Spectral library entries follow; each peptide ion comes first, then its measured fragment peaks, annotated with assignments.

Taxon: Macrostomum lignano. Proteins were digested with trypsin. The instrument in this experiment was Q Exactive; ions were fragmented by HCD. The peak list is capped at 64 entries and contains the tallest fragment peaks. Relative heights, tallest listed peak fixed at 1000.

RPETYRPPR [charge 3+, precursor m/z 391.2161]
- x 102.0555 | rel_int 56 | annotation immonium E
- x 110.0718 | rel_int 78
- x 112.0875 | rel_int 253 | annotation immonium R-NH3
- x 115.0870 | rel_int 177
- x 120.0811 | rel_int 103
- x 129.1025 | rel_int 134
- x 136.0759 | rel_int 528 | annotation immonium Y
- x 140.0819 | rel_int 78
- x 149.0234 | rel_int 268
- x 157.1086 | rel_int 154 | annotation y1-H2O
- x 158.0924 | rel_int 47 | annotation y1-NH3
- x 167.0339 | rel_int 48
- x 175.1192 | rel_int 429 | annotation y1
- x 185.1161 | rel_int 149 | annotation y3++
- x 195.1133 | rel_int 59 | annotation int(PP)
- x 199.1080 | rel_int 71 | annotation int(PE-CO)
- x 209.4509 | rel_int 193
- x 212.1398 | rel_int 49
- x 227.1028 | rel_int 75 | annotation int(PE)
- x 237.1235 | rel_int 42
- x 237.1354 | rel_int 49 | annotation b2-NH3
- x 254.1614 | rel_int 196 | annotation b2
- x 254.6534 | rel_int 69 | annotation y4-NH3++
- x 255.1444 | rel_int 67 | annotation y2-NH3
- x 272.1721 | rel_int 180 | annotation y2
- x 303.1448 | rel_int 73
- x 339.1833 | rel_int 69 | annotation y8+++
- x 351.2148 | rel_int 80 | annotation y3-H2O
- x 352.1983 | rel_int 90 | annotation y3-NH3
- x 365.1935 | rel_int 51 | annotation b3-H2O
- x 369.2247 | rel_int 747 | annotation y3
- x 371.5335 | rel_int 235
- x 373.2088 | rel_int 42
- x 376.5405 | rel_int 124
- x 383.2039 | rel_int 233 | annotation b3
- x 385.2122 | rel_int 75 | annotation parent-H2O+++
- x 385.5407 | rel_int 555 | annotation parent-NH3+++
- x 388.2139 | rel_int 51
- x 393.6990 | rel_int 74 | annotation b6-NH3++
- x 395.2221 | rel_int 282 | annotation y6++
- x 402.2119 | rel_int 308 | annotation b6++
- x 440.2263 | rel_int 44
- x 450.7380 | rel_int 100 | annotation b7++
- x 456.2574 | rel_int 52 | annotation a4
- x 459.7432 | rel_int 105 | annotation y7++
- x 466.2411 | rel_int 69 | annotation b4-H2O
- x 467.2234 | rel_int 52 | annotation b4-NH3
- x 484.2518 | rel_int 243 | annotation b4
- x 486.2588 | rel_int 41
- x 499.2642 | rel_int 70 | annotation b8++
- x 499.7558 | rel_int 83 | annotation y8-NH3++
- x 507.7773 | rel_int 42
- x 508.2686 | rel_int 1000 | annotation y8++
- x 539.3306 | rel_int 53
- x 548.2843 | rel_int 49
- x 556.7966 | rel_int 302
- x 619.3213 | rel_int 68 | annotation a5
- x 647.3150 | rel_int 156 | annotation b5
- x 664.3424 | rel_int 100
- x 671.3624 | rel_int 90 | annotation y5-NH3
- x 772.4118 | rel_int 81 | annotation y6-NH3
- x 786.3921 | rel_int 44 | annotation b6-NH3
- x 859.4316 | rel_int 50
- x 901.4536 | rel_int 48 | annotation y7-NH3
Probability: 0.99

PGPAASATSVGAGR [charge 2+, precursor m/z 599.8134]
- x 101.0717 | rel_int 103
- x 102.0556 | rel_int 63
- x 110.0718 | rel_int 461
- x 115.0871 | rel_int 113
- x 120.0813 | rel_int 165
- x 129.1026 | rel_int 723
- x 130.0867 | rel_int 157
- x 136.0759 | rel_int 1000
- x 141.1025 | rel_int 165
- x 145.0974 | rel_int 169
- x 147.1129 | rel_int 277
- x 155.0817 | rel_int 400 | annotation b2
- x 159.0767 | rel_int 112
- x 169.0975 | rel_int 257
- x 171.1132 | rel_int 63
- x 173.0924 | rel_int 151
- x 175.1193 | rel_int 610 | annotation y1
- x 178.0539 | rel_int 100
- x 198.1237 | rel_int 216
- x 209.5510 | rel_int 99
- x 209.5610 | rel_int 920
- x 216.1346 | rel_int 147
- x 217.0822 | rel_int 207
- x 226.1190 | rel_int 433 | annotation int(GPA)
- x 230.1137 | rel_int 207 | annotation int(AAS)
- x 234.1449 | rel_int 99
- x 235.1191 | rel_int 107
- x 235.1443 | rel_int 140
- x 240.1344 | rel_int 177 | annotation int(PAA)
- x 244.1661 | rel_int 187
- x 252.1347 | rel_int 157 | annotation b3
- x 262.0569 | rel_int 119
- x 269.1613 | rel_int 99
- x 289.1631 | rel_int 188
- x 295.1770 | rel_int 154 | annotation a4
- x 323.1709 | rel_int 200 | annotation b4
- x 340.1617 | rel_int 582
- x 348.1203 | rel_int 215
- x 360.1997 | rel_int 64 | annotation y4
- x 366.2140 | rel_int 152 | annotation a5
- x 374.2395 | rel_int 268
- x 394.2090 | rel_int 150 | annotation b5
- x 420.2357 | rel_int 151
- x 425.2507 | rel_int 232
- x 453.2460 | rel_int 328
- x 522.7759 | rel_int 170 | annotation y12++
- x 531.2896 | rel_int 64
- x 541.2926 | rel_int 250
- x 546.3015 | rel_int 149 | annotation y6
- x 550.2971 | rel_int 121
- x 551.2886 | rel_int 106 | annotation y13++
- x 647.3477 | rel_int 287 | annotation y7
- x 718.3859 | rel_int 267 | annotation y8
- x 734.3328 | rel_int 144
- x 735.3161 | rel_int 109
- x 744.3995 | rel_int 111
- x 805.4174 | rel_int 555 | annotation y9
- x 815.4376 | rel_int 194
- x 839.4617 | rel_int 130
- x 876.4548 | rel_int 597 | annotation y10
- x 884.4639 | rel_int 224
- x 947.4906 | rel_int 286 | annotation y11
- x 971.4943 | rel_int 191
- x 1101.5623 | rel_int 174 | annotation y13
Probability: 0.99

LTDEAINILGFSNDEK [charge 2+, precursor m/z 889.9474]
- x 120.0814 | rel_int 188 | annotation immonium F
- x 129.1027 | rel_int 145 | annotation y1-H2O
- x 130.0865 | rel_int 81 | annotation y1-NH3
- x 136.0758 | rel_int 113
- x 142.1230 | rel_int 140
- x 147.1130 | rel_int 138 | annotation y1
- x 183.0765 | rel_int 121 | annotation int(EA-H2O)
- x 187.1443 | rel_int 251 | annotation a2
- x 197.1286 | rel_int 152 | annotation b2-H2O
- x 200.1033 | rel_int 245
- x 200.1396 | rel_int 142 | annotation int(IN-CO)
- x 201.0876 | rel_int 199 | annotation int(EA)
- x 209.4026 | rel_int 308
- x 209.4153 | rel_int 319
- x 215.1395 | rel_int 277 | annotation b2
- x 217.0823 | rel_int 328 | annotation int(TD)
- x 228.1347 | rel_int 281 | annotation int(IN)
- x 245.0771 | rel_int 428 | annotation int(DE)
- x 256.0931 | rel_int 79
- x 258.1455 | rel_int 211 | annotation y2-H2O
- x 276.1560 | rel_int 262 | annotation y2
- x 299.1717 | rel_int 125 | annotation int(AIN)
- x 312.1557 | rel_int 295 | annotation b3-H2O
- x 316.1142 | rel_int 695 | annotation int(DEA)
- x 317.1099 | rel_int 87 | annotation int(SND)
- x 330.1661 | rel_int 244 | annotation b3
- x 341.2188 | rel_int 182 | annotation int(INI)
- x 346.1249 | rel_int 264 | annotation int(TDE)
- x 383.1928 | rel_int 80
- x 391.1831 | rel_int 175 | annotation y3
- x 399.1509 | rel_int 192
- x 412.2558 | rel_int 100 | annotation int(AINI)
- x 417.1624 | rel_int 511 | annotation int(TDEA)
- x 429.1985 | rel_int 127 | annotation int(DEAI)
- x 431.2144 | rel_int 117 | annotation a4
- x 441.1989 | rel_int 79 | annotation b4-H2O
- x 459.2088 | rel_int 178 | annotation b4
- x 485.2245 | rel_int 121
- x 488.1991 | rel_int 83 | annotation y4-NH3
- x 502.2542 | rel_int 145 | annotation a5
- x 505.2269 | rel_int 220 | annotation y4
- x 512.2354 | rel_int 179 | annotation b5-H2O
- x 530.2466 | rel_int 374 | annotation b5
- x 575.2298 | rel_int 88 | annotation y5-NH3
- x 592.2587 | rel_int 583 | annotation y5
- x 598.3079 | rel_int 96
- x 625.3184 | rel_int 94
- x 627.2629 | rel_int 100
- x 634.2838 | rel_int 92
- x 643.3293 | rel_int 105 | annotation b6
- x 739.3226 | rel_int 220 | annotation y6
- x 740.3389 | rel_int 103
- x 757.3793 | rel_int 136 | annotation b7
- x 796.3483 | rel_int 1000 | annotation y7
- x 804.4568 | rel_int 105
- x 870.4587 | rel_int 91 | annotation b8
- x 875.4947 | rel_int 93
- x 909.4325 | rel_int 857 | annotation y8
- x 946.5270 | rel_int 94
- x 1022.5190 | rel_int 234 | annotation y9
- x 1061.5637 | rel_int 163
- x 1136.5607 | rel_int 475 | annotation y10
- x 1249.6436 | rel_int 180 | annotation y11
- x 1320.6799 | rel_int 151 | annotation y12
Probability: 0.99

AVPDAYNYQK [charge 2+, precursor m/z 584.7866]
- x 101.0715 | rel_int 99 | annotation immonium Q
- x 110.0720 | rel_int 262
- x 120.0810 | rel_int 452
- x 129.1026 | rel_int 414 | annotation y1-H2O
- x 130.0867 | rel_int 224 | annotation y1-NH3
- x 136.0760 | rel_int 376 | annotation immonium Y
- x 143.1180 | rel_int 989 | annotation a2
- x 147.1129 | rel_int 366 | annotation y1
- x 171.1129 | rel_int 138 | annotation b2
- x 175.1193 | rel_int 142
- x 185.0923 | rel_int 401 | annotation int(PD-CO)
- x 191.1181 | rel_int 69
- x 209.7835 | rel_int 129
- x 209.7916 | rel_int 954
- x 209.8040 | rel_int 1000
- x 209.8231 | rel_int 81
- x 213.0872 | rel_int 513 | annotation int(PD)
- x 226.1190 | rel_int 91
- x 258.1447 | rel_int 123 | annotation y2-NH3
- x 275.1714 | rel_int 80 | annotation y2
- x 278.1138 | rel_int 106 | annotation int(YN)
- x 284.1245 | rel_int 258 | annotation int(PDA)
- x 303.3744 | rel_int 73
- x 339.2022 | rel_int 136
- x 438.2350 | rel_int 107 | annotation y3
- x 499.7330 | rel_int 522 | annotation y8++
- x 544.2048 | rel_int 114
- x 552.2784 | rel_int 113 | annotation y4
- x 561.2299 | rel_int 220 | annotation int(PDAYN)
- x 627.2405 | rel_int 95
- x 715.3385 | rel_int 122 | annotation y5
- x 786.3784 | rel_int 422 | annotation y6
- x 901.4081 | rel_int 746 | annotation y7
- x 998.4584 | rel_int 271 | annotation y8
Probability: 0.99